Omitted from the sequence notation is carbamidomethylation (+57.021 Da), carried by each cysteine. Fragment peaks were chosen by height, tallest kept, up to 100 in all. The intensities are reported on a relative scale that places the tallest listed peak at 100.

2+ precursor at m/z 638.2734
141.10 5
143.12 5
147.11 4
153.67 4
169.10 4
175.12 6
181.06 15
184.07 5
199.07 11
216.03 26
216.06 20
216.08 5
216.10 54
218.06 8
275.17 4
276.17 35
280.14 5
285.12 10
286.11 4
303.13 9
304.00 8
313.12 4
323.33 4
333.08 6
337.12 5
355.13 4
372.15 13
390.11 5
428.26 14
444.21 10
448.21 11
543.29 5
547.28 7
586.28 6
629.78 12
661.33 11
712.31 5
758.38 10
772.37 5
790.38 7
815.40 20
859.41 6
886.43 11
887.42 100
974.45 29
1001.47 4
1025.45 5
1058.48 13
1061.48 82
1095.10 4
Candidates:
#1 GCGDAGGSADGPVR [90%]
PTMs: only the fixed ones; Matched intensity: 15%; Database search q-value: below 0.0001; Neutral mass: 1274.532 Da; Order not shown by the fragments: G1-C2, G7-A9, G11-V13
Annotation: y1 +R = 175.12 | y4 +GPV = 428.26 | y5 +D = 543.29 | y8 +GSA = 758.38 | y9 +G = 815.40 | y10 +A = 886.43 | y11 +D = 1001.47 | y12 +G = 1058.48 | b2 +GC = 218.06 | b4 +GD = 390.11
Likely also present: SQSSPENVGDTR, charge 2, m/z 638.79; its peaks: b2 = 216.10 | y2 = 276.17 | b3 = 303.13 | y4 = 448.21 | y5 = 547.28 | y6 = 661.33 | y7 = 790.38 | y8 = 887.42 | y10 = 1061.48

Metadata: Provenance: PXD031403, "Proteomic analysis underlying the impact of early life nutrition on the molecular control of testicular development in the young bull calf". The biological source of the sample is Bos taurus. Recorded for this sample: material: testes parenchyma. The protease used was trypsin. Mass spectrometer: Q Exactive. Fragmentation method: HCD.